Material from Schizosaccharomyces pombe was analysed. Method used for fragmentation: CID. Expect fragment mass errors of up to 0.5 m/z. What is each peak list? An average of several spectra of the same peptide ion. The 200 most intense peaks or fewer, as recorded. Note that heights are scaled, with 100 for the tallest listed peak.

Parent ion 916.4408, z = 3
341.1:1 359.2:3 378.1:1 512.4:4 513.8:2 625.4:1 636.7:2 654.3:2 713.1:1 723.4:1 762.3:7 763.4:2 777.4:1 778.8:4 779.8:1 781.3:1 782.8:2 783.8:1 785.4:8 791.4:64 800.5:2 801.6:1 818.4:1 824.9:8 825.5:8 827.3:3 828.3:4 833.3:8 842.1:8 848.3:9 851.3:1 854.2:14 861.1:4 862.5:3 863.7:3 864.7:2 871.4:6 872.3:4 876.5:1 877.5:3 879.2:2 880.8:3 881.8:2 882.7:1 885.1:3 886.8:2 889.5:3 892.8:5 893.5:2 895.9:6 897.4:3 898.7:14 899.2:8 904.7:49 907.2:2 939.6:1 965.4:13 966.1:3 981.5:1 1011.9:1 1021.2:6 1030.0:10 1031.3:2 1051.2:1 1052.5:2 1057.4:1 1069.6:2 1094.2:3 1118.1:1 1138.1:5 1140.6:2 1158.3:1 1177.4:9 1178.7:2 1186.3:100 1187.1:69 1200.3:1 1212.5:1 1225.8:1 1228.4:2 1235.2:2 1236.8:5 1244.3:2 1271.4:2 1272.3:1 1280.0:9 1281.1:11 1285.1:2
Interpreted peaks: 359.2 b4-H2O+, 512.4 y4+, 791.4 y22+++, 824.9 y23+++, 854.2 y24+++, 871.4 y16++, 895.9 b18-H2O++, 904.7 b18++, 965.4 y18++, 1030.0 y19++, 1094.2 y20++, 1177.4 y22-H2O++ or y22-NH3++, 1186.3 y22++, 1236.8 y23++, 1280.0 y24++
ID: TSSTPSEQSTSVNETANSLSNLHLSR
P(correct): 0.99
Close rivals: n/a
Monoisotopic mass: 2746.3006 Da | Share of listed intensity explained: 52% | Bond coverage: 9 of 25 | Protein match: E3 ubiquitin-protein ligase hel2 (SPCC1223.01, Q76PD2) | Position in protein: 365-390